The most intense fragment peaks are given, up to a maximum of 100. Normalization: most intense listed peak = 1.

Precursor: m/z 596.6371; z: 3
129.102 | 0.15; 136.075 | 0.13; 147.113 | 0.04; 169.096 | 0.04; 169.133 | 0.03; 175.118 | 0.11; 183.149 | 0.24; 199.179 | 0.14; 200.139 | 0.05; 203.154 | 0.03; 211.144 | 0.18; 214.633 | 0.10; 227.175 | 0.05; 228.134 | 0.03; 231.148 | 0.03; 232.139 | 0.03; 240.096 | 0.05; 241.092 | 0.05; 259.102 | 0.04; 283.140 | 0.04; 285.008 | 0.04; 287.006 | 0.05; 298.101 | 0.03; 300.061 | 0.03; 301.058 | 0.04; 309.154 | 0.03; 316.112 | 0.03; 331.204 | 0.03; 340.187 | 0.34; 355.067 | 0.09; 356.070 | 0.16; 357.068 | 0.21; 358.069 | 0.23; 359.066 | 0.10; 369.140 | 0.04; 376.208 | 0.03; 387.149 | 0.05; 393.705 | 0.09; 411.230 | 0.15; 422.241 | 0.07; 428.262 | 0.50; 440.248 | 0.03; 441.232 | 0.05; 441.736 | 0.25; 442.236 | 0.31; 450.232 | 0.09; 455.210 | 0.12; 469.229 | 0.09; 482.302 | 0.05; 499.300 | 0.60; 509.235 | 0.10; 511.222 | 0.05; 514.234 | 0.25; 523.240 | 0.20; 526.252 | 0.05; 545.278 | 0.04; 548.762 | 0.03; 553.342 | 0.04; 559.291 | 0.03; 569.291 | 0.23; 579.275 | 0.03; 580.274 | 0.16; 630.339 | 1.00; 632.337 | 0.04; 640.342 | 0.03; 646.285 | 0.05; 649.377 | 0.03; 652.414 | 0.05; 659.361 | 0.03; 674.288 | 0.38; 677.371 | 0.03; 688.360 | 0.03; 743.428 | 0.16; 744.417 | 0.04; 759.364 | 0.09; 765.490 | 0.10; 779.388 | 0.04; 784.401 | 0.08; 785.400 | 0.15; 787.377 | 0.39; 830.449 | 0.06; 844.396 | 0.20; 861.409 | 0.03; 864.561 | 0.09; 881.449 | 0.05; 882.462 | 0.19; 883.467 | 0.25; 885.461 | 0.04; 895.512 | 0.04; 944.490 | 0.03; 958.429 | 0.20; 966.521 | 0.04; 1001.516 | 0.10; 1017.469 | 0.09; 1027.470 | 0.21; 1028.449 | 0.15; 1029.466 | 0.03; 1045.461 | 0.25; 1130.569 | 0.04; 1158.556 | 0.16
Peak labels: 175.118 is y1 +R | 232.139 is y2 +G | 331.204 is y3 +V | 428.262 is y4 +P | 214.633 is y4²⁺ | 499.300 is y5 +A | 630.339 is y6 +M | 743.428 is y7 +L | 830.449 is y8 +S | 944.490 is y9 +N | 1001.516 is y10 +G | 511.222 is b4 | 674.288 is b5 +Y | 787.377 is b6 +L | 844.396 is b7 +G | 958.429 is b8 +N | 1045.461 is b9 +S | 523.240 is b9²⁺ | 1158.556 is b10 +L | 411.230 is y4-NH3 | 1027.470 is b9-H2O | 1028.449 is b9-NH3 | 514.234 is b9-H2O²⁺ | 1017.469 is a9 | 169.096 is internal AP | 241.092 is internal GNS-H2O | 259.102 is internal GNS | 136.075 is Y immonium
Proposed peptides: {"[Gln->pyro-Glu]-QRENYLGNSLMAPVGR": "confident"}
PTMs: cyclisation to pyroglutamate on the N-terminus
Molecular formula: C76H122N24O24S
Monoisotopic mass: 1786.8785 Da
Backbone bonds with an ion: 12 of 15
Measured neutral mass: 1786.889 Da
Order taken from the database: Q1-N4

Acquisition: The sample was sourced from Homo sapiens. Experimental condition: strain: HEK293T; material: cells. Enzyme: trypsin. The method of fragmentation was HCD.